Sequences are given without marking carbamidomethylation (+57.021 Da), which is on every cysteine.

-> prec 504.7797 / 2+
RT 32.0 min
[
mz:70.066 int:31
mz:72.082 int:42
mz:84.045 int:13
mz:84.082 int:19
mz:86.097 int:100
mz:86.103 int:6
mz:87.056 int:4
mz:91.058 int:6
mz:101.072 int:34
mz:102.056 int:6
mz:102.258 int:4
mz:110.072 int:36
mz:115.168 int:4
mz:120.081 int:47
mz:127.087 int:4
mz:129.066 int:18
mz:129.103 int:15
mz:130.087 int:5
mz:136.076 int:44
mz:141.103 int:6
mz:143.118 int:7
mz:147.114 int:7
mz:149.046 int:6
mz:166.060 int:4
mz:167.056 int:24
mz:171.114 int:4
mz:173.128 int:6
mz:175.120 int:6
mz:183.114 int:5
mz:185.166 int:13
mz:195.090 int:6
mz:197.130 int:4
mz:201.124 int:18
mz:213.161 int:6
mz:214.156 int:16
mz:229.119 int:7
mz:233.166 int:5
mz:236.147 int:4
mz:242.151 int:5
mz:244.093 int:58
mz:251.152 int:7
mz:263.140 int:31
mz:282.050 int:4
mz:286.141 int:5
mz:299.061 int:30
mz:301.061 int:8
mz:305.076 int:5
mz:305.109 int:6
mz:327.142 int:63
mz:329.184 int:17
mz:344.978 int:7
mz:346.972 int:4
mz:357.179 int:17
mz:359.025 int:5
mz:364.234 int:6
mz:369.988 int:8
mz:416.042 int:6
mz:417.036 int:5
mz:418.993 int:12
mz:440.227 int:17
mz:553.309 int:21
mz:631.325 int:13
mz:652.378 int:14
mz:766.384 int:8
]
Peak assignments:
y3	327.142
y4	440.227
y5	553.309
y6	652.378
b2	129.066
b3	244.093
b4	357.179
a2	101.072
a4	329.184
internal LV-CO	185.166
internal HG	195.090
internal DL-CO	201.124
internal LV	213.161
internal DL	229.119
internal IH	251.152
internal GDL	286.141
internal LIH	364.234
imm V	72.082
imm L/I	86.097
imm N	87.056
imm H	110.072
Putative IDs:
1. AGDLVLIHGN 0.99
Modified residues: none | Chemical formula: C44H73N13O14 | Share of listed intensity explained: 52% | Protein: Phytanoyl-CoA dioxygenase (SMACR_04372, A0A8S8ZDE0) | Protein positions: 272-281 | Precursor neutral mass: 1007.545 Da | Stretches of unproven order: A1-G2, H8-N10

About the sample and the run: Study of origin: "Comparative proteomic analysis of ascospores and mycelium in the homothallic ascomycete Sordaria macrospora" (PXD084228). The sample material stems from Sordaria macrospora. Experimental condition: genotype: wild type; medium: SWG medium. Protease for the digest: trypsin. Mass spectrometer: Q Exactive HF. Fragmentation method: HCD.